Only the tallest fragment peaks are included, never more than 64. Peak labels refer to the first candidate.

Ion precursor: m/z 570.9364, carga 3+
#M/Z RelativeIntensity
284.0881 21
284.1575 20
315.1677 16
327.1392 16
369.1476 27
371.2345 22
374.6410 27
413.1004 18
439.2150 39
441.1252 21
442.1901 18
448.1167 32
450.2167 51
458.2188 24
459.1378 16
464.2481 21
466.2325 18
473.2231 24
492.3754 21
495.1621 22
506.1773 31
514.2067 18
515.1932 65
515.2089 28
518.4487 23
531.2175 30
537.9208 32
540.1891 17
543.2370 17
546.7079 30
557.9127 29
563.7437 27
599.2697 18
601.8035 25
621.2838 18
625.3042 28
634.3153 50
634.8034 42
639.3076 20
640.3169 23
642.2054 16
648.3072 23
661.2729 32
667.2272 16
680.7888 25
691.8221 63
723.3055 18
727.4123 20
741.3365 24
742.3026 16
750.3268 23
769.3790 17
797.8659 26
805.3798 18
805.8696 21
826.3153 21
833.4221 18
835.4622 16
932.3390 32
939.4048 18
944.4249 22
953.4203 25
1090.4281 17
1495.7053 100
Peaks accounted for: y(3) +YEK 439.2150, y(5) +AE 639.3076, y(7) +WQ 953.4203, y(11)(2+) 691.8221, y(12) +I 1495.7053, y(13)(2+) +N 805.3798, y(5)-H2O 621.2838, y(6)-NH3 750.3268, y(10)-H2O(2+) 625.3042, b(7)-NH3 741.3365, internal GEK 315.1677
Rank 1: TNIDGEKWQAEYEK, probability 90%
Monoisotopic mass: 1709.7897 Da | Precursor mass error: -1.3 ppm | Matched intensity: 22% | Bond coverage: 6 of 13 | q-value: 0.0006 | Protein match: Aminopeptidase N (CCNA_03680, A0A0H3CCT8) | Observed mass: 1709.787 Da | Residues whose order the peaks leave open: D4-K7, W8-Q9, A10-E11, Y12-K14

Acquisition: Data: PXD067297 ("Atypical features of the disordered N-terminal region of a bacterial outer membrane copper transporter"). Sample: Caulobacter vibrioides NA1000. Experimental condition: strain: NA1000; medium: PYE. Protein digestion was performed with trypsin. Instrument of acquisition: timsTOF Pro.